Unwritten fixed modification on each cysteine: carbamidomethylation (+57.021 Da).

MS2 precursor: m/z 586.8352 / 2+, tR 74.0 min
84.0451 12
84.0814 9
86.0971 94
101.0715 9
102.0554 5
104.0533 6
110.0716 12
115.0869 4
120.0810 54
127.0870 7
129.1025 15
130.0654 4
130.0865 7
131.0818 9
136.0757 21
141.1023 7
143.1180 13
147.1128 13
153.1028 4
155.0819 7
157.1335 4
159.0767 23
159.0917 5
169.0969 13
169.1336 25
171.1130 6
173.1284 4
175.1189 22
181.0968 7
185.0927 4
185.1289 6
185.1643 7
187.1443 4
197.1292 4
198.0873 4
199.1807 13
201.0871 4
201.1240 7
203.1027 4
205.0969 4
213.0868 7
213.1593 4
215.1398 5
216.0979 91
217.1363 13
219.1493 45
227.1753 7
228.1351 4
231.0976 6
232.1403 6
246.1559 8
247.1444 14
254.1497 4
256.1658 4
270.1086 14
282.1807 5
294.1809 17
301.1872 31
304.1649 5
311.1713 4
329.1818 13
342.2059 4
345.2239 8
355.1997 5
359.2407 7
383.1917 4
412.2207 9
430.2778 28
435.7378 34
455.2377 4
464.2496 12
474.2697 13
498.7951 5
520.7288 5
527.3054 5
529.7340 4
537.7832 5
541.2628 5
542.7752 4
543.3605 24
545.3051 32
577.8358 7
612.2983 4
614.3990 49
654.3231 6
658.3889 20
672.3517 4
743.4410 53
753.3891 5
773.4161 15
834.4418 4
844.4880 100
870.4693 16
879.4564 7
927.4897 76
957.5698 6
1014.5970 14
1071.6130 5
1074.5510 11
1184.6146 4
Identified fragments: 84.05 (immonium E-H2O) | 86.10 (immonium L/I) | 102.06 (immonium E) | 131.08 (a2) | 143.12 (internal GL-CO) | 157.13 (internal AL-CO) | 159.08 (b2) | 171.11 (internal GL) | 175.12 (y1) | 185.13 (internal AL) | 187.14 (internal LT-CO) | 197.13 (internal LT-H2O) | 198.09 (b3-H2O) | 201.09 (internal EA) | 203.10 (internal TE-CO) | 213.09 (internal TE-H2O) | 215.14 (internal LT) | 216.10 (b3) | 228.14 (internal GGL) | 231.10 (internal TE) | 246.16 (y2) | 256.17 (internal ALA) | 301.19 (a4) | 311.17 (b4-H2O) | 329.18 (b4) | 359.24 (y3) | 412.22 (b5-H2O) | 430.28 (y4) | 498.80 (y10-H2O^2+) | 527.31 (y11-H2O^2+) | 541.26 (b6-H2O) | 543.36 (y5) | 577.84 (prec-H2O^2+) | 612.30 (b7-H2O) | 614.40 (y6) | 743.44 (y7) | 844.49 (y8) | 957.57 (y9) | 1014.60 (y10) | 1071.61 (y11)
Suggested sequence: TGGLTEALALAR [99%]
Mods: none
Calculated mass: 1171.6561 Da
Mass error: -0.2 ppm
Explained intensity: 50%
Bond coverage: 11 of 11
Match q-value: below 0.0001
Residues whose order the peaks leave open: none
Probably mixed in: VFGPDLAEIGR (2+, m/z 587.32): 232.14 (y2) | 247.14 (b2) | 304.16 (b3) | 345.22 (y3) | 474.27 (y4) | 545.31 (y5) | 658.39 (y6) | 773.42 (y7) | 870.47 (y8) | 927.49 (y9) | 1074.55 (y10)

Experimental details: Organism of origin: Methylocystis hydrogenophila. Cell pellets lysed by sonication in 2% sodium deoxycholate with TCEP at 95 °C, alkylated with iodoacetamide, digested with LysC and trypsin, SDC removed with TFA, C18 desalted; label-free LC-MS/MS on Q Exactive. The sample: strain: SC2; material: cells. For digestion, trypsin was used. Run on Q Exactive.